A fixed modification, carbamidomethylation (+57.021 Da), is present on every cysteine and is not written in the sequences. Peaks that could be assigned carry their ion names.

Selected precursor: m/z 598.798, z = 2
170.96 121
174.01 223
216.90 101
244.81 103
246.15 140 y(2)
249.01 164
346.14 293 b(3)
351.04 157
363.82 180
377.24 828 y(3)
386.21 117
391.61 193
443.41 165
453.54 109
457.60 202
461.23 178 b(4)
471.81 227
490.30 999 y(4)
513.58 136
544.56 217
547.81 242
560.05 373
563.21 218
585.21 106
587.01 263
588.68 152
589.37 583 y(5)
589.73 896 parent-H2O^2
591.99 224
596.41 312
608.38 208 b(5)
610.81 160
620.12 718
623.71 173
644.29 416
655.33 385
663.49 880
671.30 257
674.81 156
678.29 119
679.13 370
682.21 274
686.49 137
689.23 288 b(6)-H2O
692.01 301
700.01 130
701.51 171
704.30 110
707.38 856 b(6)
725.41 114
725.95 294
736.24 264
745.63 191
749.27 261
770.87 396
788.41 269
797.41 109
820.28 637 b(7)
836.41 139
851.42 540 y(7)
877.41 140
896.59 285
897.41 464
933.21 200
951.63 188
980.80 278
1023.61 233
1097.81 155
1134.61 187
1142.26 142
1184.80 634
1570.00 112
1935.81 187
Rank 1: TDEDFVIMAR
Certainty: 99%
Modifications: none
Source protein: 2-methylisocitrate lyase (dnm_064600, A0A975BSH6)
Residues: 145-154
Neutral mass: 1195.581 Da

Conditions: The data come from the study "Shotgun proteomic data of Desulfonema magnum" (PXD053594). Species: Desulfonema magnum str. Montpellier. Conditions of this sample: material: cells; medium: succinate; extract: whole-cell lysate, in-solution tryptic digest (shotgun). The protease here was trypsin. MS used: Bruker Daltonics amaZon series. Fragment masses are of low resolution, good to about 0.5 m/z.